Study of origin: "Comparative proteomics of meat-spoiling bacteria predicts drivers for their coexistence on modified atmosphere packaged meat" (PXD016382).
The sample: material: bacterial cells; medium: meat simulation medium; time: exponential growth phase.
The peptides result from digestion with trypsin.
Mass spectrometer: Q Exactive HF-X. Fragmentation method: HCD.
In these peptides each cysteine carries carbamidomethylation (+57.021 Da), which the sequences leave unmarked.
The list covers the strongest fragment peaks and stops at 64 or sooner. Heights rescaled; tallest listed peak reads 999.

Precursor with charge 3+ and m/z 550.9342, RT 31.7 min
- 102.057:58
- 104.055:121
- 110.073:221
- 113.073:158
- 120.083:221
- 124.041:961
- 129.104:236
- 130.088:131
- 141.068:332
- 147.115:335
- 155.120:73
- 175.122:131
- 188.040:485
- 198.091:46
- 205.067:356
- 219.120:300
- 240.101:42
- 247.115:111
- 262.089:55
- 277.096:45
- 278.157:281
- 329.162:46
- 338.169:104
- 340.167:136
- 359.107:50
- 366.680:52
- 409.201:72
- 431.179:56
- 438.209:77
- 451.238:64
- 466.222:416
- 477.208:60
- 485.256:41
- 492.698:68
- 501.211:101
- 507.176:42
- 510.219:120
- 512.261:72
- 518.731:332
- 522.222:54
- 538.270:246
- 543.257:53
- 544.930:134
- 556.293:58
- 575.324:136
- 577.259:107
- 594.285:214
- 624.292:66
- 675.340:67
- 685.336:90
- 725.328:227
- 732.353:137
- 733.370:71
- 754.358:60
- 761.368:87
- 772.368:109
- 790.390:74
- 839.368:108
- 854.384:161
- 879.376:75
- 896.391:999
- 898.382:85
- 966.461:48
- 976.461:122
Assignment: AREQAESFGHSFER [confident, 99%]
Modified residues: none
Calculated monoisotopic mass: 1649.7546 Da
Precursor mass error: +15.8 ppm
Intensity explained: 20%
Bonds covered: 9 of 13
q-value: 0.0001
Source protein: Endoribonuclease YbeY (rnrY, A0A1D2KAJ2)
Protein positions: 104-117
Observed mass: 1649.781 Da
Residues the ladder does not order: A1-Q4, F12-E13
Explained peaks:
102.057 → immonium E
110.073 → immonium H
120.083 → immonium F
175.122 → y1
329.162 → y5-18^2+
338.169 → y5^2+
340.167 → b3-17
366.680 → y6^2+
451.238 → y3
485.256 → b4
538.270 → y4
544.930 → prec-18^3+
556.293 → b5
685.336 → b6
732.353 → y6
754.358 → b7-18
772.368 → b7
966.461 → y8
976.461 → b9
Looks chimeric with: GM[Oxidation]GNMQGMMK [z=2] - y1 147.115, b2 205.067, b3 262.089, y2 278.157, y3 409.201, y4 466.222, b5 507.176, y5 594.285, y6 725.328, y7 839.368, y8 896.391